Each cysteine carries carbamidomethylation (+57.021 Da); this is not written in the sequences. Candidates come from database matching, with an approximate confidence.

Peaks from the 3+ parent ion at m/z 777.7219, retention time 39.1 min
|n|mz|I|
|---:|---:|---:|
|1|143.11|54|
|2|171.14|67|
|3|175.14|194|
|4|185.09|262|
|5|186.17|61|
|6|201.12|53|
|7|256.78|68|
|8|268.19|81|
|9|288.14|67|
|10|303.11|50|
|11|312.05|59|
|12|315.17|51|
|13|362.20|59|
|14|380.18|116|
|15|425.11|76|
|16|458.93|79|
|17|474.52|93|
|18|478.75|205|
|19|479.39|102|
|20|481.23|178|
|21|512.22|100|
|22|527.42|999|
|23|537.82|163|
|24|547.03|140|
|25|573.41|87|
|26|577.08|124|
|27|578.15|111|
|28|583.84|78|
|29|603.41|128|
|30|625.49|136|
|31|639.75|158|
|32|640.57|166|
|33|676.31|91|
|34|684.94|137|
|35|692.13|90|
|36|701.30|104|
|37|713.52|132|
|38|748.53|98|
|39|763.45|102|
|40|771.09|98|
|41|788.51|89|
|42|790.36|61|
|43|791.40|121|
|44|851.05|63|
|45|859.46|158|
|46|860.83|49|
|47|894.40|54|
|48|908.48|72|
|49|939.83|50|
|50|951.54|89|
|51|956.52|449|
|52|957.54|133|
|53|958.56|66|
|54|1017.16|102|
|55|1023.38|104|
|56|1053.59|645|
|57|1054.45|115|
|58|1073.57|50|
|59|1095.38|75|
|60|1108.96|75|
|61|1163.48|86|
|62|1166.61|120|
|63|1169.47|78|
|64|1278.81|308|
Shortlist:
  LAACTHHTSLADPPANAESVLR | secure, 99%
Modified residues: only the fixed ones | Chemical formula: C98H159N31O33S | Error: +0.1 ppm | Bonds covered: 11 of 21 | Species: Mycolicibacterium smegmatis | Neutral mass: 2330.144 Da
Peaks accounted for:
- y1, 175.14
- b2, 185.09
- y2, 288.14
- y9^2+, 478.75
- y10^2+, 527.42
- b10^2+, 547.03
- b11-18^2+, 573.41
- b17^3+, 577.08
- y5, 603.41
- b12^2+ or y18^3+, 639.75
- b15-18^2+ or a7, 763.45
- y15^2+, 771.09
- y7, 788.51
- b7, 791.40
- y8, 859.46
- y9, 956.52
- y9 iso1, 957.54
- y10, 1053.59
- y10 iso1, 1054.45
- b11, 1163.48
- b12, 1278.81

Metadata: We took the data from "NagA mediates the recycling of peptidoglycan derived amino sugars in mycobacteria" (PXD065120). Sampled organism(s): Mycolicibacterium smegmatis. Digest: trypsin. MS used: Orbitrap Fusion. MS2 resolution: low (0.5 m/z tolerance).